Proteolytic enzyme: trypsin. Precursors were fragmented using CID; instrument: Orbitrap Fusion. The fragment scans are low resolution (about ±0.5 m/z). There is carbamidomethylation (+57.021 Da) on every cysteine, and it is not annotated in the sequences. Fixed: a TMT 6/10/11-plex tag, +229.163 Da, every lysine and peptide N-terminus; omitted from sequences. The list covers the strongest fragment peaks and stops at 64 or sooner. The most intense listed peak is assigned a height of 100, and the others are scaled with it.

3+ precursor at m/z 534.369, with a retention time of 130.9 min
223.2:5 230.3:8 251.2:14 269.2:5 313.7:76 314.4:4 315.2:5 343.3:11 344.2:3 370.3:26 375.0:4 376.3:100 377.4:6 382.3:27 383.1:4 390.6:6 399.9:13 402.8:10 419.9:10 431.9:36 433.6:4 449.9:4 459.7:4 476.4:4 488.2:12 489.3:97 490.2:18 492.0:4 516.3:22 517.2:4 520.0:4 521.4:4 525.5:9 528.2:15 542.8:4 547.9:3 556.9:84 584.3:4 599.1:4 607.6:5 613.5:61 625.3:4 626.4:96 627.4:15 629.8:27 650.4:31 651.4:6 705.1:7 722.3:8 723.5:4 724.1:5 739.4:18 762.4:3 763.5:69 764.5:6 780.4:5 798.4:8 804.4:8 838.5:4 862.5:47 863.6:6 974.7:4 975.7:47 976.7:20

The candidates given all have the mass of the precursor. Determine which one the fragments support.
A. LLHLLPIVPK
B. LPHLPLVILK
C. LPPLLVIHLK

Choose C, LPPLLVIHLK. In terms of matched b and y ions, the counts are 4 for A, 6 for B and 17 for C.

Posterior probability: 99%
Ion assignments:
313.7,y3(2+)
315.2,a1
343.3,b1
370.3,y4(2+)
376.3,y1
377.4,y1+i
382.3,b5(2+)
419.9,y5(2+)
431.9,b6(2+)
476.4,y6(2+)
488.2,b7(2+)
489.3,y2
490.2,y2+i
556.9,b8(2+)
613.5,b9(2+)
626.4,y3
627.4,y3+i
629.8,y9(2+)
650.4,b4
651.4,b4+i
739.4,y4
763.5,b5
764.5,b5+i
838.5,y5
862.5,b6
863.6,b6+i
975.7,b7
976.7,b7+i